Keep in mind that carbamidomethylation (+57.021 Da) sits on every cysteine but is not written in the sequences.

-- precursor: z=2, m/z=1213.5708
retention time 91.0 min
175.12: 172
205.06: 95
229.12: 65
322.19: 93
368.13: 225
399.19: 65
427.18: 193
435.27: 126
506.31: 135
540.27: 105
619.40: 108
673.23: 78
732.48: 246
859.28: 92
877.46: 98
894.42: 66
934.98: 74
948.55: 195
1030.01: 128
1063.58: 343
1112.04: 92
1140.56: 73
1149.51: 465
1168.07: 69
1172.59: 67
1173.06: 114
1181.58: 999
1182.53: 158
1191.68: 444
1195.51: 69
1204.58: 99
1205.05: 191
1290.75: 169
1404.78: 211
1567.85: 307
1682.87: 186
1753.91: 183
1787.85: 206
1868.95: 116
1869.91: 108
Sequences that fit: {"M[Oxidation]GYW[Trp->Kynurenin]DADYNVKDTDILALFR": "probable, 90%"}
Modified residues: oxidation on M1 and oxidation to kynurenine on W4
Calculated monoisotopic mass: 2425.1260 Da
Share of listed intensity explained: 74%
Backbone bonds with an ion: 17 of 19
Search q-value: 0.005
Protein's organism: Ectocarpus siliculosus
Observed mass: 2425.127 Da
Ions assigned: 1181.58 precursor-CH4SO++ | 1191.68 y(10) | 1063.58 y(9) | 1567.85 y(13) | 732.48 y(6) | 368.13 b(3) | 1404.78 y(12) | 948.55 y(8) | 1205.05 precursor-NH3++ | 1682.87 y(14) | 1753.91 y(15) | 175.12 y(1) | 1290.75 y(11) | 506.31 y(4) | 1030.01 y(17)++ | 435.27 y(3) | 1868.95 y(16) | 619.40 y(5) | 1204.58 precursor-H2O++ | 877.46 y(15)++ | 205.06 b(2) | 322.19 y(2) | 859.28 b(7) | 673.23 b(5) | 934.98 y(16)++ | 229.12 internal-DI

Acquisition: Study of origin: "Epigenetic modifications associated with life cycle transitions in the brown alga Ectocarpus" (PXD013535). Origin (species): Ectocarpus siliculosus. The sample: strain: Ec32; material: histones from isolated nuclei; extract: acid-extracted histones, SDS-PAGE gel band, protease digest. Proteolysis: trypsin. The instrument in this experiment was Q Exactive HF-X; ions were fragmented by HCD.